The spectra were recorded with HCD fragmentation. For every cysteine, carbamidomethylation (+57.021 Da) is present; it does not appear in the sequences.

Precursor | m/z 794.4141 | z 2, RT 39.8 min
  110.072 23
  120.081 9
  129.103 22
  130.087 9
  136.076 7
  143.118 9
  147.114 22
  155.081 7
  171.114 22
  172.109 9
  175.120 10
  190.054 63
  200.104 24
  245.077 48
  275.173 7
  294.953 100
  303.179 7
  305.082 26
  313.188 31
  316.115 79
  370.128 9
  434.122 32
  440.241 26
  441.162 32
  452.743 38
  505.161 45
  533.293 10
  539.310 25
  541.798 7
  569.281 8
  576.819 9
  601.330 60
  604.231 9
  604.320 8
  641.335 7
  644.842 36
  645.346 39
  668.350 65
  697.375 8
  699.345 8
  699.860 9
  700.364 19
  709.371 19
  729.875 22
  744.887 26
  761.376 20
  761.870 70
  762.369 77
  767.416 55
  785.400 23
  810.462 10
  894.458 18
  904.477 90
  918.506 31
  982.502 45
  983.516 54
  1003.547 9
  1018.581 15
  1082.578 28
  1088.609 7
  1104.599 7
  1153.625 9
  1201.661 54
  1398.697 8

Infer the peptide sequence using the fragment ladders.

A neutral mass of 1586.814 Da follows from the precursor at m/z 794.4141 with charge 2+.

y ions, from the C-terminus, starting at water plus a proton (19.018):
y1 175.120: +156.102 = R
y2 303.179: +128.059 = Q
y3 440.241: +137.062 = H
y4 539.310: +99.069 = V
y5 668.350: +129.040 = E
y6 767.416: +99.066 = V
y7 904.477: +137.061 = H
y8 1003.547: +99.070 = V
y9 1104.599: +101.052 = T
y10 1201.661: +97.062 = P
What remains between the final y ion and the whole peptide (MH+)? 386.16 = a gap, left open

These singly charged ions give only part of the sequence: [386.16 Da]PTVHVEVHQR.

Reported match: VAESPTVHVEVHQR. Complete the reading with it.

386.16: VAES, 386.180 by calculation
Total: 1586.817 Da calculated, 1586.814 Da from the precursor.

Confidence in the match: confident
What each peak is:
imm. H 110.072
a(2) 143.118
b(2) 171.114
y(1) 175.120
y(2) 303.179
y(3) 440.241
y(7)^2 452.743
y(4) 539.310
y(10)^2 601.330
y(11)^2 644.842
y(11)^2 13C 645.346
y(5) 668.350
y(12)-H2O^2 700.364
y(12)^2 709.371
y(13)^2 744.887
y(6) 767.416
y(7) 904.477
y(8) 1003.547
y(9) 1104.599
y(10) 1201.661